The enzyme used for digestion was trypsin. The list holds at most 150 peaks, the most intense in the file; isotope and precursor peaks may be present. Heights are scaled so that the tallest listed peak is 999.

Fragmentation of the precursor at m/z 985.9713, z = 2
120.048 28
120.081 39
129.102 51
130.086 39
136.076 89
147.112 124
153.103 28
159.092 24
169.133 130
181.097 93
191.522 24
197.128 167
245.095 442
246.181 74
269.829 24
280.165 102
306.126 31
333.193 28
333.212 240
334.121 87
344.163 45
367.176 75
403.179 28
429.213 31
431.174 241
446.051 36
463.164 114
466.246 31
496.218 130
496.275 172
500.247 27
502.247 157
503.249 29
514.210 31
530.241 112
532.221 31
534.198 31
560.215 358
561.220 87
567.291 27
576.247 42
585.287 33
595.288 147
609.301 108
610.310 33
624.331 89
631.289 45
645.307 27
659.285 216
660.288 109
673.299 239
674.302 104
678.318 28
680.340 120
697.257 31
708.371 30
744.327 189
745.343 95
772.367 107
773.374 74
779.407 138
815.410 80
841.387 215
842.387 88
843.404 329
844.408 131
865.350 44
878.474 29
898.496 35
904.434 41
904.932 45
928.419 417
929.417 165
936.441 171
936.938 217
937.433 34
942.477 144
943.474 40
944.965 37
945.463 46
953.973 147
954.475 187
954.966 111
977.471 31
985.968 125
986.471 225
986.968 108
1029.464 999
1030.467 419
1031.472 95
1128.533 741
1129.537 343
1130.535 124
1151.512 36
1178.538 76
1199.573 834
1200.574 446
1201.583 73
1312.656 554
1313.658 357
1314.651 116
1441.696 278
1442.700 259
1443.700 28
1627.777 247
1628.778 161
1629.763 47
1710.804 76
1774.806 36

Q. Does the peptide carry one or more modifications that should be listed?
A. Yes; oxidation on M3 and carbamidomethylation on C12.

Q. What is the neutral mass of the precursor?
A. 1969.928 Da, obtained as 2 × (m/z − 1.00728).

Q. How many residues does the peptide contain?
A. Residue count: 17.

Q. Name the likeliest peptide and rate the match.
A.
- VPM(+15.99)WELAVTSGC(+57.02)QYSVK, 0.99

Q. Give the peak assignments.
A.
* 1029.464 = y9
* 1199.573 = y11
* 1128.533 = y10
* 1312.656 = y12
* 1200.574 = y11+i
* 245.095 = internal PM(+15.99)
* 1030.467 = y9+i
* 928.419 = y8
* 560.215 = internal PM(+15.99)WE
* 1313.658 = y12+i
* 1129.537 = y10+i
* 843.404 = b7
* 1441.696 = y13
* 1442.700 = y13+i
* 1627.777 = y14
* 431.174 = internal PM(+15.99)W
* 333.212 = y3
* 673.299 = internal PM(+15.99)WEL
* 986.471 = prec^2+i
* 936.938 = y16^2+i
* 659.285 = b5
* 841.387 = y7
* 954.475 = prec-CH4SO^2+i
* 496.275 = y4
* 936.441 = y16^2
* 197.128 = b2
* 929.417 = y8+i
* 1628.778 = y14+i
* 502.247 = a4
* 953.973 = prec-CH4SO^2
* 595.288 = b5-CH4SO
* 942.477 = b8
* 779.407 = b7-CH4SO
* 844.408 = b7+i
* 169.133 = a2
* 985.968 = prec^2
* 147.112 = y1
* 1130.535 = y10+2i
* 1314.651 = y12+2i
* 463.164 = internal M(+15.99)WE
* 530.241 = b4
* 660.288 = b5+i
* 986.968 = prec^2+2i
* 772.367 = b6
* 674.302 = internal PM(+15.99)WEL+i
* 280.165 = b3-CH4SO
* 1031.472 = y9+2i
* 136.076 = imm(Y)
* 624.331 = y5
* 842.387 = y7+i
* 561.220 = internal PM(+15.99)WE+i
* 334.121 = internal M(+15.99)W
* 815.410 = a7
* 1710.804 = y15-CH4SO
* 246.181 = y2
* 773.374 = b6+i
* 1201.583 = y11+2i
* 129.102 = y1-H2O
* 344.163 = b3
* 631.289 = a5
* 904.932 = y16-CH4SO^2+i
* 576.247 = internal M(+15.99)WEL
* 904.434 = y16-CH4SO^2
* 943.474 = b8+i
* 130.086 = y1-NH3
* 1774.806 = y15
* 937.433 = y16^2+2i
* 429.213 = internal WEL
* 466.246 = b4-CH4SO
* 306.126 = internal M(+15.99)W-CO
* 708.371 = b6-CH4SO
* 503.249 = a4+i
* 878.474 = b8-CH4SO
* 1443.700 = y13+2i
* 500.247 = internal WELA
* 159.092 = imm(W)

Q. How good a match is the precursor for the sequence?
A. We calculate m/z 985.9712, so the error is +0.1 ppm.

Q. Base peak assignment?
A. For m/z 1029.464, the assignment is y9: the last 9 residues (TSGCQYSVK), charge 1+.